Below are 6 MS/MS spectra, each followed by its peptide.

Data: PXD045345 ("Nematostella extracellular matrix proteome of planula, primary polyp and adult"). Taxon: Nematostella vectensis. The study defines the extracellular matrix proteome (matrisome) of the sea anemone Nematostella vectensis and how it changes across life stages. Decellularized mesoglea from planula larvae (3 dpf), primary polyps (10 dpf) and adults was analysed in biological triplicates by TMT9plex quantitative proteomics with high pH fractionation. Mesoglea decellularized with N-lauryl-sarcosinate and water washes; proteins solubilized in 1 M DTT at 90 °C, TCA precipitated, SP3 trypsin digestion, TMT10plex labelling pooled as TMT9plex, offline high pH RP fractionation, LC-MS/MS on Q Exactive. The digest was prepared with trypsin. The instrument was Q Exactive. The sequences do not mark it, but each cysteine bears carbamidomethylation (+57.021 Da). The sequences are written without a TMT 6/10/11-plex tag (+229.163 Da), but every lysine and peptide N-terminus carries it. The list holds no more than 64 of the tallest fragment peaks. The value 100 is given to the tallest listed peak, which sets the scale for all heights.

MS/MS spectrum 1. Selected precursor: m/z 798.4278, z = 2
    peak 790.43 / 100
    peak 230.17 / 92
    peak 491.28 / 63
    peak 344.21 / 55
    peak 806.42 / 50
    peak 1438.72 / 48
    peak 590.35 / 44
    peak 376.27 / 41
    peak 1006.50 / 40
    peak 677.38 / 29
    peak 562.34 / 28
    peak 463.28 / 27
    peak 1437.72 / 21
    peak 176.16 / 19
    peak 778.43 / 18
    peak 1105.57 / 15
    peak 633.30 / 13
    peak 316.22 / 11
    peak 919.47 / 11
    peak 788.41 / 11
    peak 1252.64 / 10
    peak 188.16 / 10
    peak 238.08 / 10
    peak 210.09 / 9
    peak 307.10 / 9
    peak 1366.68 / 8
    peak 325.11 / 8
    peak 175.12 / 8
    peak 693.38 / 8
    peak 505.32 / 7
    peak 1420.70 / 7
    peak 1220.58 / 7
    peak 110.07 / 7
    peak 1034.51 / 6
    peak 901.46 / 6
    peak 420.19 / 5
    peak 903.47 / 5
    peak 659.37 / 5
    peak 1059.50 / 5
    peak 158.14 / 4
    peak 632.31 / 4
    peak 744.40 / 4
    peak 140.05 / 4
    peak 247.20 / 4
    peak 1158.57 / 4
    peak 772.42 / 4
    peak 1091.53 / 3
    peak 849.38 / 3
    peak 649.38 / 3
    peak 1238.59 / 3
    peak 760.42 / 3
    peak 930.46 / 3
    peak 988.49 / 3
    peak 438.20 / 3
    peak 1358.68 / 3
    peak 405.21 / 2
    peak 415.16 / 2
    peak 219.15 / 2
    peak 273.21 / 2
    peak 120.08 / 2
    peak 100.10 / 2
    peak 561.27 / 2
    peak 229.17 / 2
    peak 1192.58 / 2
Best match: NFVSEPMGEK (firm)
Cleavages seen: 9 of 9
Organism: Nematostella vectensis
Marked peaks:
    peak 790.43 / 100 "y5"
    peak 230.17 / 92 "tag ion"
    peak 491.28 / 63 "b2"
    peak 344.21 / 55 "b1"
    peak 806.42 / 50 "b5"
    peak 1438.72 / 48 "n/a"
    peak 590.35 / 44 "b3"
    peak 376.27 / 41 "y1"
    peak 1006.50 / 40 "y7"
    peak 677.38 / 29 "b4"
    peak 562.34 / 28 "y3"
    peak 463.28 / 27 "a2"
    peak 1437.72 / 21 "n/a"
    peak 176.16 / 19 "n/a"
    peak 778.43 / 18 "a5"
    peak 1105.57 / 15 "y8"
    peak 633.30 / 13 "n/a"
    peak 316.22 / 11 "a1"
    peak 919.47 / 11 "y6"
    peak 788.41 / 11 "b5-H2O"
    peak 1252.64 / 10 "y9"
    peak 188.16 / 10 "n/a"
    peak 238.08 / 10 "n/a"
    peak 210.09 / 9 "n/a"
    peak 307.10 / 9 "n/a"
    peak 1366.68 / 8 "n/a"
    peak 325.11 / 8 "n/a"
    peak 175.12 / 8 "n/a"
    peak 693.38 / 8 "y4"
    peak 505.32 / 7 "y2"
    peak 1420.70 / 7 "n/a"
    peak 1220.58 / 7 "b9"
    peak 110.07 / 7 "n/a"
    peak 1034.51 / 6 "b7"
    peak 901.46 / 6 "y6-H2O"
    peak 420.19 / 5 "n/a"
    peak 903.47 / 5 "b6"
    peak 659.37 / 5 "b4-H2O"
    peak 1059.50 / 5 "n/a"
    peak 158.14 / 4 "n/a"
    peak 632.31 / 4 "n/a"
    peak 744.40 / 4 "n/a"
    peak 140.05 / 4 "n/a"
    peak 247.20 / 4 "n/a"
    peak 1158.57 / 4 "n/a"
    peak 772.42 / 4 "y5-H2O"
    peak 1091.53 / 3 "b8"
    peak 849.38 / 3 "n/a"
    peak 649.38 / 3 "a4"
    peak 1238.59 / 3 "n/a"
    peak 760.42 / 3 "n/a"
    peak 930.46 / 3 "n/a"
    peak 988.49 / 3 "y7-H2O"
    peak 438.20 / 3 "n/a"
    peak 1358.68 / 3 "n/a"
    peak 405.21 / 2 "n/a"
    peak 415.16 / 2 "int(EPMG)"
    peak 219.15 / 2 "n/a"
    peak 273.21 / 2 "n/a"
    peak 120.08 / 2 "F immonium"
    peak 100.10 / 2 "n/a"
    peak 561.27 / 2 "n/a"
    peak 229.17 / 2 "n/a"
    peak 1192.58 / 2 "a9"

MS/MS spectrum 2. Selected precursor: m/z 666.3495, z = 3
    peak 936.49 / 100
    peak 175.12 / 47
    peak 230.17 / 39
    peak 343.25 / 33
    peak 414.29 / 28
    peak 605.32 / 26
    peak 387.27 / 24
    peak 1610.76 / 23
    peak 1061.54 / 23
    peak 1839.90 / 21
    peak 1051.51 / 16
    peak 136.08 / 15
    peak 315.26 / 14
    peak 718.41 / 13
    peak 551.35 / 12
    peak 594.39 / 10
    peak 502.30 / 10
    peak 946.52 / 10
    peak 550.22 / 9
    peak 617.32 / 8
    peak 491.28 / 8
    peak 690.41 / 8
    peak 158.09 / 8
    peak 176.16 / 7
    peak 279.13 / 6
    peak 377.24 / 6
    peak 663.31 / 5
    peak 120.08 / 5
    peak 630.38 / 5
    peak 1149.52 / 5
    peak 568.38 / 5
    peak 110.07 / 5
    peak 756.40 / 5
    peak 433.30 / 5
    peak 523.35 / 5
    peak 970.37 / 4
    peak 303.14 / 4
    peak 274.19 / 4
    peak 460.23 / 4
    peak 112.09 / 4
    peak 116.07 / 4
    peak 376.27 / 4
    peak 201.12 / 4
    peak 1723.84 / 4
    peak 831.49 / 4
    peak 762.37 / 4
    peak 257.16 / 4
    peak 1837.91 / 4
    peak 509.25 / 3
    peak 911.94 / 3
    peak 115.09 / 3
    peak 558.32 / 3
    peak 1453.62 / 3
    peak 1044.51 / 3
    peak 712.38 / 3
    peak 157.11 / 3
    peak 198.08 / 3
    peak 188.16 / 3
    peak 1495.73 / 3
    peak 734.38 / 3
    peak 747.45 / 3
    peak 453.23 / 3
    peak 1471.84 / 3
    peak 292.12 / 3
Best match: FNNIIDDYRDDLVR (firm)
Cleavages seen: 12 of 13
Organism: Nematostella vectensis
Marked peaks:
    peak 936.49 / 100 "y7"
    peak 175.12 / 47 "y1"
    peak 230.17 / 39 "tag ion"
    peak 343.25 / 33 "n/a"
    peak 414.29 / 28 "n/a"
    peak 605.32 / 26 "b3"
    peak 387.27 / 24 "y3"
    peak 1610.76 / 23 "b11"
    peak 1061.54 / 23 "b7"
    peak 1839.90 / 21 "n/a"
    peak 1051.51 / 16 "y8"
    peak 136.08 / 15 "Y immonium"
    peak 315.26 / 14 "n/a"
    peak 718.41 / 13 "b4"
    peak 551.35 / 12 "n/a"
    peak 594.39 / 10 "n/a"
    peak 502.30 / 10 "y4"
    peak 946.52 / 10 "b6"
    peak 550.22 / 9 "int(DDYR)"
    peak 617.32 / 8 "y5"
    peak 491.28 / 8 "b2"
    peak 690.41 / 8 "a4"
    peak 158.09 / 8 "y1-NH3"
    peak 176.16 / 7 "n/a"
    peak 279.13 / 6 "n/a"
    peak 377.24 / 6 "b1"
    peak 663.31 / 5 "n/a"
    peak 120.08 / 5 "F immonium"
    peak 630.38 / 5 "n/a"
    peak 1149.52 / 5 "y9-NH3"
    peak 568.38 / 5 "n/a"
    peak 110.07 / 5 "n/a"
    peak 756.40 / 5 "y6-NH3"
    peak 433.30 / 5 "n/a"
    peak 523.35 / 5 "n/a"
    peak 970.37 / 4 "n/a"
    peak 303.14 / 4 "n/a"
    peak 274.19 / 4 "y2"
    peak 460.23 / 4 "y7-NH3++"
    peak 112.09 / 4 "R-NH3 immonium"
    peak 116.07 / 4 "n/a"
    peak 376.27 / 4 "n/a"
    peak 201.12 / 4 "n/a"
    peak 1723.84 / 4 "b12"
    peak 831.49 / 4 "b5"
    peak 762.37 / 4 "n/a"
    peak 257.16 / 4 "y2-NH3"
    peak 1837.91 / 4 "n/a"
    peak 509.25 / 3 "n/a"
    peak 911.94 / 3 "n/a"
    peak 115.09 / 3 "n/a"
    peak 558.32 / 3 "n/a"
    peak 1453.62 / 3 "n/a"
    peak 1044.51 / 3 "b7-NH3"
    peak 712.38 / 3 "n/a"
    peak 157.11 / 3 "y1-H2O"
    peak 198.08 / 3 "n/a"
    peak 188.16 / 3 "n/a"
    peak 1495.73 / 3 "b10"
    peak 734.38 / 3 "n/a"
    peak 747.45 / 3 "n/a"
    peak 453.23 / 3 "n/a"
    peak 1471.84 / 3 "n/a"
    peak 292.12 / 3 "n/a"

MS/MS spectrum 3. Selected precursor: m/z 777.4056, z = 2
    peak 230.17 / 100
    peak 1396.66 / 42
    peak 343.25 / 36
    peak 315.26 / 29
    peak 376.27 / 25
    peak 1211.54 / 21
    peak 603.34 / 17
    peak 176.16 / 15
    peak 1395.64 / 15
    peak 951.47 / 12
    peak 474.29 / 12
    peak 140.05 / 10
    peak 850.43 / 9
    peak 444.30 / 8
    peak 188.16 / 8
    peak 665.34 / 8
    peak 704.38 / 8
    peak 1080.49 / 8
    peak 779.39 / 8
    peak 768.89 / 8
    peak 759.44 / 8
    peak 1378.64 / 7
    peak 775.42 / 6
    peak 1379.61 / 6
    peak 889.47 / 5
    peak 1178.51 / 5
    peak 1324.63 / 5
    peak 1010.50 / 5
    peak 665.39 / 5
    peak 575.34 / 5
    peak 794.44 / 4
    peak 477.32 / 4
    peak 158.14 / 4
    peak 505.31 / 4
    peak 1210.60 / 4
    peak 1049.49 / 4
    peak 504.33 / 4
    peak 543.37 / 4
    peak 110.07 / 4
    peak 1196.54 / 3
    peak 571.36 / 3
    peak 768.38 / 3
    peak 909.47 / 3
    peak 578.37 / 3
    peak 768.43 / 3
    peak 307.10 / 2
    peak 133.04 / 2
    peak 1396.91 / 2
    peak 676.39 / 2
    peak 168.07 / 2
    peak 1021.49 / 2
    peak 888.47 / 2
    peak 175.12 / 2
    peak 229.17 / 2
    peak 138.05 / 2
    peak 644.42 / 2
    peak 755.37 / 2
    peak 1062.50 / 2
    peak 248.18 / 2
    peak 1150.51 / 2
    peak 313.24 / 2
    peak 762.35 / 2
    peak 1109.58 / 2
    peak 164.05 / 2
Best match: IMETANCEK (firm)
Cleavages seen: 8 of 8
Organism: Nematostella vectensis
Marked peaks:
    peak 230.17 / 100 "tag ion"
    peak 1396.66 / 42 "n/a"
    peak 343.25 / 36 "b1"
    peak 315.26 / 29 "a1"
    peak 376.27 / 25 "y1"
    peak 1211.54 / 21 "n/a"
    peak 603.34 / 17 "b3"
    peak 176.16 / 15 "n/a"
    peak 1395.64 / 15 "n/a"
    peak 951.47 / 12 "y6"
    peak 474.29 / 12 "b2"
    peak 140.05 / 10 "n/a"
    peak 850.43 / 9 "y5"
    peak 444.30 / 8 "n/a"
    peak 188.16 / 8 "n/a"
    peak 665.34 / 8 "n/a"
    peak 704.38 / 8 "b4"
    peak 1080.49 / 8 "n/a"
    peak 779.39 / 8 "y4"
    peak 768.89 / 8 "parent-NH3++"
    peak 759.44 / 8 "n/a"
    peak 1378.64 / 7 "n/a"
    peak 775.42 / 6 "b5"
    peak 1379.61 / 6 "n/a"
    peak 889.47 / 5 "b6"
    peak 1178.51 / 5 "n/a"
    peak 1324.63 / 5 "n/a"
    peak 1010.50 / 5 "n/a"
    peak 665.39 / 5 "n/a"
    peak 575.34 / 5 "a3"
    peak 794.44 / 4 "n/a"
    peak 477.32 / 4 "n/a"
    peak 158.14 / 4 "n/a"
    peak 505.31 / 4 "y2"
    peak 1210.60 / 4 "n/a"
    peak 1049.49 / 4 "b7"
    peak 504.33 / 4 "n/a"
    peak 543.37 / 4 "n/a"
    peak 110.07 / 4 "n/a"
    peak 1196.54 / 3 "n/a"
    peak 571.36 / 3 "n/a"
    peak 768.38 / 3 "n/a"
    peak 909.47 / 3 "n/a"
    peak 578.37 / 3 "n/a"
    peak 768.43 / 3 "n/a"
    peak 307.10 / 2 "n/a"
    peak 133.04 / 2 "C(cam) immonium"
    peak 1396.91 / 2 "n/a"
    peak 676.39 / 2 "a4"
    peak 168.07 / 2 "n/a"
    peak 1021.49 / 2 "a7"
    peak 888.47 / 2 "n/a"
    peak 175.12 / 2 "n/a"
    peak 229.17 / 2 "n/a"
    peak 138.05 / 2 "n/a"
    peak 644.42 / 2 "n/a"
    peak 755.37 / 2 "n/a"
    peak 1062.50 / 2 "y7-H2O"
    peak 248.18 / 2 "n/a"
    peak 1150.51 / 2 "n/a"
    peak 313.24 / 2 "n/a"
    peak 762.35 / 2 "n/a"
    peak 1109.58 / 2 "n/a"
    peak 164.05 / 2 "n/a"

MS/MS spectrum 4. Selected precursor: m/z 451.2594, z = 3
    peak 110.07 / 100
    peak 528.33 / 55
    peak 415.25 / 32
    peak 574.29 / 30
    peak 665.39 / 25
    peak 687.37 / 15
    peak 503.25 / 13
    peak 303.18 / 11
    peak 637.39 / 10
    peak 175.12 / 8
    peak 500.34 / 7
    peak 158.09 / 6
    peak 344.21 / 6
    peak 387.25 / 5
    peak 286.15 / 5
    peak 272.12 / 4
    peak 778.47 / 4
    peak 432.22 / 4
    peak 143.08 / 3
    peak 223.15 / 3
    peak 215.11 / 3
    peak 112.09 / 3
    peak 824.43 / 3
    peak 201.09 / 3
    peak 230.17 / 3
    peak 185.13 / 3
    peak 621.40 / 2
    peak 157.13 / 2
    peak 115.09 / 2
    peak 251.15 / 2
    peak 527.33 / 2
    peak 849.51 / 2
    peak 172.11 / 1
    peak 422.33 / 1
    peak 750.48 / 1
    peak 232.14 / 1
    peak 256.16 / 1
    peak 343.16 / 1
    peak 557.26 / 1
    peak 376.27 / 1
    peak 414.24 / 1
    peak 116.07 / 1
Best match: NALHLAAEAGR (firm)
Cleavages seen: 10 of 10
Organism: Nematostella vectensis
Marked peaks:
    peak 110.07 / 100 "H immonium"
    peak 528.33 / 55 "b3"
    peak 415.25 / 32 "b2"
    peak 574.29 / 30 "y6"
    peak 665.39 / 25 "b4"
    peak 687.37 / 15 "y7"
    peak 503.25 / 13 "y5"
    peak 303.18 / 11 "y3"
    peak 637.39 / 10 "a4"
    peak 175.12 / 8 "y1"
    peak 500.34 / 7 "a3"
    peak 158.09 / 6 "y1-NH3"
    peak 344.21 / 6 "b1"
    peak 387.25 / 5 "a2"
    peak 286.15 / 5 "y3-NH3"
    peak 272.12 / 4 "int(AAE)"
    peak 778.47 / 4 "b5"
    peak 432.22 / 4 "y4"
    peak 143.08 / 3 "int(AA)"
    peak 223.15 / 3 "int(LH-CO)"
    peak 215.11 / 3 "y2-NH3"
    peak 112.09 / 3 "R-NH3 immonium"
    peak 824.43 / 3 "y8"
    peak 201.09 / 3 "int(AE)"
    peak 230.17 / 3 "tag ion"
    peak 185.13 / 3 "int(AL)"
    peak 621.40 / 2 "n/a"
    peak 157.13 / 2 "int(AL-CO)"
    peak 115.09 / 2 "int(AA-CO)"
    peak 251.15 / 2 "int(LH)"
    peak 527.33 / 2 "n/a"
    peak 849.51 / 2 "b6"
    peak 172.11 / 1 "n/a"
    peak 422.33 / 1 "n/a"
    peak 750.48 / 1 "a5"
    peak 232.14 / 1 "y2"
    peak 256.16 / 1 "int(LAA)"
    peak 343.16 / 1 "int(AAEA)"
    peak 557.26 / 1 "y6-NH3"
    peak 376.27 / 1 "n/a"
    peak 414.24 / 1 "n/a"
    peak 116.07 / 1 "n/a"

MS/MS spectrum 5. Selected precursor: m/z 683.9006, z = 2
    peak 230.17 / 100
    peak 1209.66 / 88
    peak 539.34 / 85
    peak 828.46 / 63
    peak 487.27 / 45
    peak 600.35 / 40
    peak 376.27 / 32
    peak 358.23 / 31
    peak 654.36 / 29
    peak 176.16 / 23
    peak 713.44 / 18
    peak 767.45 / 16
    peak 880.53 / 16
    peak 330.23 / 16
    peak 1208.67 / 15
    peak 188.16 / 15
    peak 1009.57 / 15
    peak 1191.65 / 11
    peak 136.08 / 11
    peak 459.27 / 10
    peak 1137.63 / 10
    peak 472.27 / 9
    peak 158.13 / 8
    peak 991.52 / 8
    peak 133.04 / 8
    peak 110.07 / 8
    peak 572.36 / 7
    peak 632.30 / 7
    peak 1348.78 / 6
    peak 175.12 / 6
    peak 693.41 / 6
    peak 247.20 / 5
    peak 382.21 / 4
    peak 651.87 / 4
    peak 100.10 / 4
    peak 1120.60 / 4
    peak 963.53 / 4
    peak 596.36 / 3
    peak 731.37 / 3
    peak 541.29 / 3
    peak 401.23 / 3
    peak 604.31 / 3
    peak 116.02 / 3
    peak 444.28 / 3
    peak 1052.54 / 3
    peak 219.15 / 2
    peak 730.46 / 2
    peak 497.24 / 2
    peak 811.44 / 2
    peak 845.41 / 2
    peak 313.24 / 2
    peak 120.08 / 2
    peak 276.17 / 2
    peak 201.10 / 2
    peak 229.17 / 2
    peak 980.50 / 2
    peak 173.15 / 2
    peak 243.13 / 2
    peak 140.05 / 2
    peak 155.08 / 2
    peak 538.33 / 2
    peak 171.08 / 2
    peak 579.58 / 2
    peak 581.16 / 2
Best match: QELIDYK (firm)
Cleavages seen: 6 of 6
Organism: Nematostella vectensis
Marked peaks:
    peak 230.17 / 100 "tag ion"
    peak 1209.66 / 88 "n/a"
    peak 539.34 / 85 "y2"
    peak 828.46 / 63 "b5"
    peak 487.27 / 45 "b2"
    peak 600.35 / 40 "b3"
    peak 376.27 / 32 "y1"
    peak 358.23 / 31 "b1"
    peak 654.36 / 29 "y3"
    peak 176.16 / 23 "n/a"
    peak 713.44 / 18 "b4"
    peak 767.45 / 16 "y4"
    peak 880.53 / 16 "y5"
    peak 330.23 / 16 "a1"
    peak 1208.67 / 15 "n/a"
    peak 188.16 / 15 "n/a"
    peak 1009.57 / 15 "y6"
    peak 1191.65 / 11 "n/a"
    peak 136.08 / 11 "Y immonium"
    peak 459.27 / 10 "a2"
    peak 1137.63 / 10 "n/a"
    peak 472.27 / 9 "n/a"
    peak 158.13 / 8 "n/a"
    peak 991.52 / 8 "b6"
    peak 133.04 / 8 "n/a"
    peak 110.07 / 8 "n/a"
    peak 572.36 / 7 "a3"
    peak 632.30 / 7 "n/a"
    peak 1348.78 / 6 "n/a"
    peak 175.12 / 6 "n/a"
    peak 693.41 / 6 "n/a"
    peak 247.20 / 5 "n/a"
    peak 382.21 / 4 "n/a"
    peak 651.87 / 4 "n/a"
    peak 100.10 / 4 "n/a"
    peak 1120.60 / 4 "n/a"
    peak 963.53 / 4 "a6"
    peak 596.36 / 3 "n/a"
    peak 731.37 / 3 "n/a"
    peak 541.29 / 3 "n/a"
    peak 401.23 / 3 "n/a"
    peak 604.31 / 3 "n/a"
    peak 116.02 / 3 "n/a"
    peak 444.28 / 3 "n/a"
    peak 1052.54 / 3 "n/a"
    peak 219.15 / 2 "n/a"
    peak 730.46 / 2 "n/a"
    peak 497.24 / 2 "n/a"
    peak 811.44 / 2 "b5-NH3"
    peak 845.41 / 2 "n/a"
    peak 313.24 / 2 "n/a"
    peak 120.08 / 2 "n/a"
    peak 276.17 / 2 "n/a"
    peak 201.10 / 2 "n/a"
    peak 229.17 / 2 "n/a"
    peak 980.50 / 2 "n/a"
    peak 173.15 / 2 "n/a"
    peak 243.13 / 2 "int(EL)"
    peak 140.05 / 2 "n/a"
    peak 155.08 / 2 "n/a"
    peak 538.33 / 2 "n/a"
    peak 171.08 / 2 "n/a"
    peak 579.58 / 2 "n/a"
    peak 581.16 / 2 "n/a"

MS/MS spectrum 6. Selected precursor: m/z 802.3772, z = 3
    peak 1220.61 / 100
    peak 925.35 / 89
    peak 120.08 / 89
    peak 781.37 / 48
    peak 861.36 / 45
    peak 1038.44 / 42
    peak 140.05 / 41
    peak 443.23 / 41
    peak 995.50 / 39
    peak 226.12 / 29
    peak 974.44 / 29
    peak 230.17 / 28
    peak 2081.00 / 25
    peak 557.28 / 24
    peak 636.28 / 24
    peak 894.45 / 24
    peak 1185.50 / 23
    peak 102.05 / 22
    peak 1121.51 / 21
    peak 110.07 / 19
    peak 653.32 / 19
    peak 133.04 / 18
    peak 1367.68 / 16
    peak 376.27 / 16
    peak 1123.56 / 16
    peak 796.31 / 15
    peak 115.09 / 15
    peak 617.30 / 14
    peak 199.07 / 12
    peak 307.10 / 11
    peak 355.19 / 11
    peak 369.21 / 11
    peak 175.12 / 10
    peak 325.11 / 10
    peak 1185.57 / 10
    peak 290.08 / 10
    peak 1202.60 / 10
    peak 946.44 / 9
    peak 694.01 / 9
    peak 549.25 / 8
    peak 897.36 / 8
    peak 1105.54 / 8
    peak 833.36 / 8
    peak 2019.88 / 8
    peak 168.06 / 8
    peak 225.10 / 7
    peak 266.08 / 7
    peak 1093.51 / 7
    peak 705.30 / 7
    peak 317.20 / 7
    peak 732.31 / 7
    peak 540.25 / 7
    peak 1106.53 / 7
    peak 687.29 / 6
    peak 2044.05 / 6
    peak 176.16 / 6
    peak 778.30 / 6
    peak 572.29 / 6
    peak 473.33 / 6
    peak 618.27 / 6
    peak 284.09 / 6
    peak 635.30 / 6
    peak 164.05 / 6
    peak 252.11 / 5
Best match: DM(ox)GSCEIFPQTISHNPNGR (firm)
Cleavages seen: 13 of 18
Organism: Nematostella vectensis
Marked peaks:
    peak 1220.61 / 100 "y11"
    peak 925.35 / 89 "b6"
    peak 120.08 / 89 "F immonium"
    peak 781.37 / 48 "y7"
    peak 861.36 / 45 "b6-CH4SO"
    peak 1038.44 / 42 "b7"
    peak 140.05 / 41 "n/a"
    peak 443.23 / 41 "y4"
    peak 995.50 / 39 "y9"
    peak 226.12 / 29 "int(PQ)"
    peak 974.44 / 29 "b7-CH4SO"
    peak 230.17 / 28 "tag ion"
    peak 2081.00 / 25 "n/a"
    peak 557.28 / 24 "y5"
    peak 636.28 / 24 "b4"
    peak 894.45 / 24 "y8"
    peak 1185.50 / 23 "b8"
    peak 102.05 / 22 "E immonium"
    peak 1121.51 / 21 "b8-CH4SO"
    peak 110.07 / 19 "H immonium"
    peak 653.32 / 19 "n/a"
    peak 133.04 / 18 "C(cam) immonium"
    peak 1367.68 / 16 "y12"
    peak 376.27 / 16 "n/a"
    peak 1123.56 / 16 "y10"
    peak 796.31 / 15 "b5"
    peak 115.09 / 15 "n/a"
    peak 617.30 / 14 "n/a"
    peak 199.07 / 12 "n/a"
    peak 307.10 / 11 "n/a"
    peak 355.19 / 11 "n/a"
    peak 369.21 / 11 "n/a"
    peak 175.12 / 10 "y1"
    peak 325.11 / 10 "n/a"
    peak 1185.57 / 10 "n/a"
    peak 290.08 / 10 "int(CE)"
    peak 1202.60 / 10 "y11-H2O"
    peak 946.44 / 9 "n/a"
    peak 694.01 / 9 "n/a"
    peak 549.25 / 8 "b3"
    peak 897.36 / 8 "a6"
    peak 1105.54 / 8 "y10-H2O"
    peak 833.36 / 8 "n/a"
    peak 2019.88 / 8 "n/a"
    peak 168.06 / 8 "n/a"
    peak 225.10 / 7 "int(SH)"
    peak 266.08 / 7 "n/a"
    peak 1093.51 / 7 "n/a"
    peak 705.30 / 7 "n/a"
    peak 317.20 / 7 "a1"
    peak 732.31 / 7 "b5-CH4SO"
    peak 540.25 / 7 "y5-NH3"
    peak 1106.53 / 7 "y10-NH3"
    peak 687.29 / 6 "n/a"
    peak 2044.05 / 6 "n/a"
    peak 176.16 / 6 "n/a"
    peak 778.30 / 6 "b5-H2O"
    peak 572.29 / 6 "b4-CH4SO"
    peak 473.33 / 6 "n/a"
    peak 618.27 / 6 "b4-H2O"
    peak 284.09 / 6 "n/a"
    peak 635.30 / 6 "n/a"
    peak 164.05 / 6 "n/a"
    peak 252.11 / 5 "int(HN)"